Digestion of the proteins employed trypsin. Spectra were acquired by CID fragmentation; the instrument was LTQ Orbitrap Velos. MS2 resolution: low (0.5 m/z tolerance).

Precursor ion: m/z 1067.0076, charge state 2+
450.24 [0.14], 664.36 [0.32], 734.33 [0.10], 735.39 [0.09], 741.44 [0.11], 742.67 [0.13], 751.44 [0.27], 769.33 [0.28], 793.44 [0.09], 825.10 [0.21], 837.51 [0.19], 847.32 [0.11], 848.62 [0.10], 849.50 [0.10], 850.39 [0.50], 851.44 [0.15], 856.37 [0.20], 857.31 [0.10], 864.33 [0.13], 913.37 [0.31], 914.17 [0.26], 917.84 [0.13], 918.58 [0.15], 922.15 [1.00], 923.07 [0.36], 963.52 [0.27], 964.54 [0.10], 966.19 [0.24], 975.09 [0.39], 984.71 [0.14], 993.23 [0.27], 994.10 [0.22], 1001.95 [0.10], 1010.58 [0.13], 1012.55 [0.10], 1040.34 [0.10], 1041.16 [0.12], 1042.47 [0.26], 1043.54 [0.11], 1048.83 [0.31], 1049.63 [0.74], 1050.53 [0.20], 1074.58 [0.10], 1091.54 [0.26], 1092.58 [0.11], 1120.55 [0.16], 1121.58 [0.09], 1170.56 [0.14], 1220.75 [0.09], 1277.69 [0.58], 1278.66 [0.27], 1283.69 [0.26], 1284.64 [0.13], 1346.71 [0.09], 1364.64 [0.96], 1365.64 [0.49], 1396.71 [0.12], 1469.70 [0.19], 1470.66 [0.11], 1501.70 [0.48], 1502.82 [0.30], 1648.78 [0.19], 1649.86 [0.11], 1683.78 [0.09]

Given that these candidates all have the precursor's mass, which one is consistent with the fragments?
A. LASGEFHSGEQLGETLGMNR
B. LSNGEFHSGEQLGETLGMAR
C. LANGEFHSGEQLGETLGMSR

C, peptide LANGEFHSGEQLGETLGMSR.

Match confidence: secure
Fragment ions:
1364.64,y13+
1277.69,y12+
850.39,y8+
1365.64,y13+ 13C
1501.70,y14+
975.09,y18++
664.36,y6+
913.37,b9+
1502.82,y14+ 13C
769.33,b7+
963.52,y9+
1278.66,y12+ 13C
751.44,b7-H2O+ or y14++
1042.47,b10+
1283.69,b12+
1091.54,y10+
825.10,y15++
856.37,b8+
1648.78,y15+
1469.70,b14+
851.44,y8+ 13C
1170.56,b11+
450.24,y4+
1284.64,b12+ 13C
1010.58,y19++
917.84,y17++
1043.54,b10+ 13C
1470.66,b14+ 13C
1092.58,y10+ 13C
741.44,a7+
1649.86,y15+ 13C
964.54,y9+ 13C
857.31,b8+ 13C
793.44,y7+
1683.78,b16+